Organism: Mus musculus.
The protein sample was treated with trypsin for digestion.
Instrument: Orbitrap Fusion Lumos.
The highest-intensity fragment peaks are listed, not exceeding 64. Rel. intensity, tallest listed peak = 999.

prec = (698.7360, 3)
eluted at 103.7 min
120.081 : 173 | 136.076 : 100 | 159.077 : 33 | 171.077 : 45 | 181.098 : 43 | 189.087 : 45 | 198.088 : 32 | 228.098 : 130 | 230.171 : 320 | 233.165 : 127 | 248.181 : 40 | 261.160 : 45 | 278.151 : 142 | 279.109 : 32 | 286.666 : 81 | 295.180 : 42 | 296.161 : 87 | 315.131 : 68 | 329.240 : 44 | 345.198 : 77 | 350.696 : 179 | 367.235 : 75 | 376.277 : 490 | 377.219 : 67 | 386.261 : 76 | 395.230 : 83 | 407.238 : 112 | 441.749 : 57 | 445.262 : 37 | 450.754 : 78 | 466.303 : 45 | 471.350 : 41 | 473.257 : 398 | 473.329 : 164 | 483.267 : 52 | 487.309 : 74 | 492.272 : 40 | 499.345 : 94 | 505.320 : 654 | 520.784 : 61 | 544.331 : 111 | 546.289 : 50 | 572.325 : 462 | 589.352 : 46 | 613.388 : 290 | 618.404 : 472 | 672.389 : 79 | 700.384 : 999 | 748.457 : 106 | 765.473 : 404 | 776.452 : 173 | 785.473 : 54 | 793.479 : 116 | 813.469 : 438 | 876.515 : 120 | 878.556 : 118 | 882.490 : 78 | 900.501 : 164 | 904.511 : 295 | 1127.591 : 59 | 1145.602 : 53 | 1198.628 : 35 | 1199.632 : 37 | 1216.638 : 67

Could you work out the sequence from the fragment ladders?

Neutral precursor mass: 2093.186 Da, from m/z 698.7360 at charge 3+.

y-ion ladder, read starting at the C-terminus, from H2O plus a proton (19.018):
y1 376.277: +357.259 = K(+229.16)
y2 505.320: +129.043 = E
y3 618.404: +113.084 = L/I
y4 765.473: +147.069 = F
y5 878.556: +113.083 = L/I
From: last y ion; to: whole peptide (MH+); difference: 1215.64 = an unresolved gap

The b series goes from the N-terminus, and its starting value is a proton (1.007):
b1 345.198: +344.191 = D with the terminal +229.16
b2 473.257: +128.059 = Q
b3 572.325: +99.068 = V
b4 700.384: +128.059 = Q
b5 813.469: +113.085 = L/I
b6 900.501: +87.032 = S
b 1145.602: +245.101 = perhaps M + N (order unknown)
b 1216.638: +71.036 = A

From these steps alone: [TMT6plex]-DQVQLS[gap 245.101]ALFLEK[TMT6plex]. L stands for leucine or isoleucine, which have the same mass.

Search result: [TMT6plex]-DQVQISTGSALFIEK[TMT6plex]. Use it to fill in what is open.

TGS accounts for the 245.101 gap (calc. 245.101).
The whole peptide comes to 2093.177 Da, against 2093.186 measured.

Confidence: very high, 99%
Fragment matches: 376.277 y1, 505.320 y2, 618.404 y3, 765.473 y4, 878.556 y5, 345.198 b1, 473.257 b2, 572.325 b3, 700.384 b4, 813.469 b5, 900.501 b6, 1145.602 b9, 1216.638 b10, 487.309 y2-H2O, 882.490 b6-H2O, 1127.591 b9-H2O, 1198.628 b10-H2O, 445.262 a2, 544.331 a3, 672.389 a4, 785.473 a5, 159.077 internal TG, 171.077 internal ST-H2O, 189.087 internal ST, 233.165 internal LF-CO, 261.160 internal LF, 120.081 imm. F, 230.171 intact tag, 1199.632 b10-H2O 13C